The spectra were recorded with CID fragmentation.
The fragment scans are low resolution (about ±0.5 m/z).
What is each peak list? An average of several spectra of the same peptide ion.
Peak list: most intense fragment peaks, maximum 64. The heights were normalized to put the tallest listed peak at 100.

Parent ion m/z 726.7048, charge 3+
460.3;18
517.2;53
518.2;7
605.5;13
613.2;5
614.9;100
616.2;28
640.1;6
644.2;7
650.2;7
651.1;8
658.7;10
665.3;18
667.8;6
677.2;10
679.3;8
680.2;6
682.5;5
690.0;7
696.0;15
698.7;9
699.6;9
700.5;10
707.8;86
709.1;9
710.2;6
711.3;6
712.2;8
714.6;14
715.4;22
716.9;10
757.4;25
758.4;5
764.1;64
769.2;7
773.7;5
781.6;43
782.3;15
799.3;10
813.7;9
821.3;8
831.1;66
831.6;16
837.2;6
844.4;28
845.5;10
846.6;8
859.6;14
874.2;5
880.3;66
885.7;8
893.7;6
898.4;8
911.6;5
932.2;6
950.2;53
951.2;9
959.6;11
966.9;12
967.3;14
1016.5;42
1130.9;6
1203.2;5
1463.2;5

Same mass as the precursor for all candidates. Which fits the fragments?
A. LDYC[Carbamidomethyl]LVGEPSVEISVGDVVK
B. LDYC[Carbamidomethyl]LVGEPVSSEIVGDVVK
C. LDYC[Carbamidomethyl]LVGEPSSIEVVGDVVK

LDYC[Carbamidomethyl]LVGEPSSIEVVGDVVK (C). b and y ions matched to peaks: 13 for A, 13 for B and 16 for C.

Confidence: 0.99
Assigned peaks: 614.9 (y12 2+), 707.8 (y14 2+), 831.1 (b15 2+), 764.1 (b6), 517.2 (y5), 950.2 (b8), 781.6 (b14 2+), 1016.5 (b19 2+), 616.2 (y6), 844.4 (y8), 757.4 (y15 2+), 715.4 (y7), 460.3 (y4), 665.3 (b5), 845.5 (y8 isotope), 658.7 (b12-H2O 2+), 951.2 (b8 isotope), 813.7 (y16 2+), 679.3 (y13 2+), 821.3 (b7), 518.2 (y5 isotope), 667.8 (b12 2+), 932.2 (b8-H2O)